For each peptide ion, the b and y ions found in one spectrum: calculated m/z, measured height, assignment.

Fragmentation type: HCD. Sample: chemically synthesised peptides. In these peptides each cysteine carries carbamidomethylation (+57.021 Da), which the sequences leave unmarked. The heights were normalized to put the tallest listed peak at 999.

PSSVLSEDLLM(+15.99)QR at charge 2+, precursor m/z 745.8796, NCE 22
175.119	163	y1
185.092	65	b2
272.124	71	b3
303.178	147	y2
371.193	449	b4
450.213	417	y3
484.277	688	b5
563.297	284	y4
571.309	187	b6
676.381	199	y5
700.351	92	b7
791.408	319	y6
815.378	176	b8
920.451	293	y7
928.462	87	b9
1007.483	999	y8
1041.546	215	b10
1120.567	535	y9
1188.582	144	b11

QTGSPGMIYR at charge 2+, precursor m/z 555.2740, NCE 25
175.119	55	y1
230.114	135	b2
338.182	126	y2
368.694	739	y6++
374.167	84	b4
412.210	45	y7++
451.266	171	y3
582.307	85	y4
639.328	113	y5
659.282	11	b7
736.381	999	y6
823.413	69	y7
880.435	436	y8
981.482	80	y9

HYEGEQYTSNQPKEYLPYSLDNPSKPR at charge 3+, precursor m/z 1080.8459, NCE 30
175.119	26	y1
272.172	153	y2
301.130	604	b2
400.267	15	y3
430.172	116	b3
487.194	24	b4
504.707	10	b8++
584.352	135	y5
616.236	126	b5
637.330	142	y11++
669.273	36	b11++
693.872	13	y12++
698.394	407	y6
717.800	9	b12++
744.295	132	b6
813.421	56	y7
846.368	174	b14++
907.358	146	b7
926.505	55	y8
927.900	116	b15++
952.499	147	y16++
984.442	155	b16++
1013.537	95	y9
1016.529	12	y17++
1095.438	40	b9
1117.066	29	y19++
1167.590	27	y20++
1176.601	55	y10
1209.481	74	b10
1249.122	36	y21++
1272.072	33	b21++
1273.654	999	y11
1313.151	12	y22++
1329.093	13	b22++
1337.539	278	b11
1386.738	87	y12
1406.183	41	y24++
1470.704	66	y25++
1549.801	57	y13
1552.236	24	y26++
1678.844	35	y14

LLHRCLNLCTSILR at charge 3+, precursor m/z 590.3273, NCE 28
175.119	115	y1
227.175	56	b2
288.203	41	y2
340.687	30	b5++
364.234	41	b3
375.202	30	y6++
401.287	28	y3
431.744	36	y7++
454.250	254	b7++
488.319	78	y4
510.792	108	b8++
589.367	259	y5
590.808	999	b9++
641.331	50	b10++
703.374	92	y11++
749.397	242	y6
771.903	429	y12++
828.445	76	y13++
862.482	92	y7
907.493	98	b7
976.524	59	y8
1020.577	40	b8

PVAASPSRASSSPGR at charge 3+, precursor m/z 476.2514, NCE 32
175.119	37	y1
197.128	102	b2
268.166	48	b3
501.260	63	y10++
544.776	105	y11++
549.781	20	b12++
580.294	194	y12++
610.320	13	b7
615.813	999	y13++
665.347	428	y14++

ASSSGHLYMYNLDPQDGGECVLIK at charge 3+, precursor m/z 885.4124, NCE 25
147.113	75	y1
159.076	18	b2
187.144	17	y3++
260.197	42	y2
373.281	38	y3
527.221	31	b6
549.240	17	b10++
559.779	27	y10++
606.261	83	b11++
608.306	999	y11++
632.380	15	y5
640.305	68	b7
662.803	47	b12++
665.819	70	y12++
720.317	65	b13++
722.361	15	y13++
761.423	16	y6
779.383	14	y14++
803.368	84	b8
818.444	29	y7
875.466	133	y8
934.409	152	b9
990.492	175	y9
1097.472	94	b10
1118.551	37	y10
1211.515	96	b11
1215.604	381	y11
1324.599	55	b12
1330.631	77	y12
1439.626	252	b13

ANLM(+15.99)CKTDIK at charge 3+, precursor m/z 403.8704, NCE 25
147.113	287	y1
186.087	308	b2
238.639	5	y4++
260.197	999	y2
299.171	25	b3
367.670	6	b6++
375.224	51	y3
382.702	103	y6++
446.207	15	b4
456.220	254	y7++
475.707	32	b8++
476.271	105	y4
512.762	715	y8++
569.783	557	y9++
604.366	30	y5
606.237	9	b5
764.397	123	y6
911.432	60	y7
950.407	10	b8

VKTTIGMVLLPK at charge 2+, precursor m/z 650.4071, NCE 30
147.113	121	y1
228.171	577	b2
244.166	827	y2
329.218	143	b3
357.250	167	y3
430.266	24	b4
470.334	59	y4
486.302	26	y9++
543.350	109	b5
569.402	43	y5
600.873	367	y11++
700.443	66	y6
731.412	16	b7
757.464	467	y7
830.480	236	b8
870.548	156	y8
943.565	242	b9
971.596	280	y9
1056.649	278	b10
1072.643	999	y10

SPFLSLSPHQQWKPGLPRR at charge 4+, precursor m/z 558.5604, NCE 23
175.119	31	y1
185.092	113	b2
332.160	139	b3
445.245	147	b4
468.265	17	y11+++
500.616	72	y12+++
505.306	26	y8++
529.627	155	y13+++
532.277	67	b5
545.288	31	b14+++
547.785	31	b10++
567.322	152	y14+++
569.336	24	y9++
596.332	999	y15+++
634.027	437	y16+++
645.361	51	b6
683.050	540	y17+++
686.374	20	b18+++
701.894	23	y11++
704.854	19	b12++
715.401	35	y18+++
732.393	25	b7
750.421	48	y12++
793.937	46	y13++
893.995	42	y15++

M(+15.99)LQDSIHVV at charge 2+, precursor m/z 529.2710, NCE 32
118.086	149	y1
217.155	355	y2
261.127	513	b2
354.214	999	y3
399.211	58	y7++
421.197	571	b7++
467.298	141	y4
470.731	88	b8++
504.212	125	b4
554.330	300	y5
591.244	83	b5
669.357	613	y6
704.328	251	b6
797.415	750	y7
841.387	154	b7
910.499	208	y8

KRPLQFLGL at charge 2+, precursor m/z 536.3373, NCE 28
132.102	107	y1
189.123	334	y2
285.203	189	b2
302.207	129	y3
312.203	60	b5++
385.737	384	b6++
442.279	999	b7++
449.276	58	y4
470.790	385	b8++
495.340	76	b4
577.334	22	y5
623.399	373	b5
770.467	580	b6
787.471	166	y7
883.551	512	b7
940.573	199	b8
943.572	54	y8